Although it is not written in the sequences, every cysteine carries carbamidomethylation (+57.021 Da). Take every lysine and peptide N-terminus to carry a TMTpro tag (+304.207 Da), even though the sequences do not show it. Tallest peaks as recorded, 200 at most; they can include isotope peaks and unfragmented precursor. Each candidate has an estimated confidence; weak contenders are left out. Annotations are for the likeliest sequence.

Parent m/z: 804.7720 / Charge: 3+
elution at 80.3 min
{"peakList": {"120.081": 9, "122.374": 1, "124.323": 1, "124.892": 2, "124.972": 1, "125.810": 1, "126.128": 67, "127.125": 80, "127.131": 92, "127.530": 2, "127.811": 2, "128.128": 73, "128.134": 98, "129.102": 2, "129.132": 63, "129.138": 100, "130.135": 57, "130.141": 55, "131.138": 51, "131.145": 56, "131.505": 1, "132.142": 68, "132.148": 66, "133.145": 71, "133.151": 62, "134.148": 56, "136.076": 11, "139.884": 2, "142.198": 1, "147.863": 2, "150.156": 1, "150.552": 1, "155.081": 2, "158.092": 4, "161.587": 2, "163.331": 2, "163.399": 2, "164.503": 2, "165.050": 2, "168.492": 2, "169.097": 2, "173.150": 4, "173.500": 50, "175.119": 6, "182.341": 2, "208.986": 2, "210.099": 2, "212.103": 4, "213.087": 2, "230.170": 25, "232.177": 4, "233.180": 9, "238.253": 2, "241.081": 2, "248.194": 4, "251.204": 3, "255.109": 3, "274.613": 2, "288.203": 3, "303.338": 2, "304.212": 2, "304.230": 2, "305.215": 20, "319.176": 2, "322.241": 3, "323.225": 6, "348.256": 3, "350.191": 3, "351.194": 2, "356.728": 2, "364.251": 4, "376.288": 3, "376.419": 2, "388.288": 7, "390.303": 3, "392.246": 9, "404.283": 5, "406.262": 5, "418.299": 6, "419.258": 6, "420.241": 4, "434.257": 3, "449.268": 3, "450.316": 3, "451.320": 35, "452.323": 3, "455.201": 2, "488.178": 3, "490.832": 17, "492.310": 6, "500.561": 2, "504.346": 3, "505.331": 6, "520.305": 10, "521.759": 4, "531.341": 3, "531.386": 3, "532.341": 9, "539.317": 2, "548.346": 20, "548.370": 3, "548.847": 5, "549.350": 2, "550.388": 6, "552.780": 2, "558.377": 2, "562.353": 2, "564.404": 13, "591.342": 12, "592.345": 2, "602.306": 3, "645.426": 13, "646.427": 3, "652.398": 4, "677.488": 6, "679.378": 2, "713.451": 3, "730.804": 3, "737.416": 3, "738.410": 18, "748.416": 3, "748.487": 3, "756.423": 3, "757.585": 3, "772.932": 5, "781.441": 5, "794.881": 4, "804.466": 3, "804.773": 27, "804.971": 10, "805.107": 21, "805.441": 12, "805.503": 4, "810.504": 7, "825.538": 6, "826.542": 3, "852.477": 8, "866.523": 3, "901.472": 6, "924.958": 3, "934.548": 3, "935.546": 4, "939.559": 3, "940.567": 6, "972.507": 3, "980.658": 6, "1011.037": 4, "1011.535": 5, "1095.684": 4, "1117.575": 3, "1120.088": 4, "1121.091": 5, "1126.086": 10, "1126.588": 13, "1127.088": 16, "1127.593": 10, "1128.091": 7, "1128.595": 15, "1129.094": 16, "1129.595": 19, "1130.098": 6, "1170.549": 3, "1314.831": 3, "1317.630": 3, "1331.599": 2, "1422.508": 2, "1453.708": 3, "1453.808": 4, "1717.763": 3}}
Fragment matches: 451.32 = y1+ +K, 564.40 = y2+ +L, 677.49 = y3+ +I, 980.66 = y5+ +RF, 490.83 = y5++, 1095.68 = y6+ +D, 548.35 = y6++, 756.42 = y10++, 1011.04 = y15++, 392.25 = b1+ +S, 449.27 = b2+ +G, 520.31 = b3+ +A, 591.34 = b4+ +A, 738.41 = b5+ +F, 901.47 = b6+ +Y, 972.51 = b7+ +A, 1317.63 = b10+ +TED, 794.88 = b12++ +DR, 924.96 = b14++ +FI, 364.25 = a1+, 492.31 = a3+, 804.77 = p+++, 120.08 = immonium F, 136.08 = immonium Y, 305.22 = whole tag, 126.13 = tag reporter, 127.13 = tag reporter, 127.13 = tag reporter, 128.13 = tag reporter, 128.13 = tag reporter, 129.13 = tag reporter, 129.14 = tag reporter, 130.14 = tag reporter, 130.14 = tag reporter, 131.14 = tag reporter, 131.15 = tag reporter, 132.14 = tag reporter, 132.15 = tag reporter, 133.15 = tag reporter, 133.15 = tag reporter, 134.15 = tag reporter, 452.32 = y1+ M+1, 548.85 = y6++ M+1, 549.35 = y6++ M+2, 592.35 = b4+ M+1, 805.11 = p+++ M+1, 805.44 = p+++ M+2, 1011.54 = y15++ M+1
First choice: SGAAFYATEDDRFILK (99%)
Modified residues: only the fixed ones | Chemical formula: C98[13C]14H172N22[15N]4O32 | Monoisotopic mass: 2411.2982 Da | Bonds covered: 13 of 15 | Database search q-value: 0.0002 | Protein match: 1-phosphatidylinositol 3-phosphate 5-kinase (Pikfyve, A0A8I5YBG1) | Taxon: Rattus norvegicus | Measured neutral mass: 2411.294 Da | Order not fixed by the main ion series: T8-D10

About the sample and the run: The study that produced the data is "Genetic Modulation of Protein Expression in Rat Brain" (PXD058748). The sample under study is from Rattus norvegicus. Sample details: material: whole brain. Digest: trypsin. Data were collected with HCD fragmentation on Orbitrap Fusion.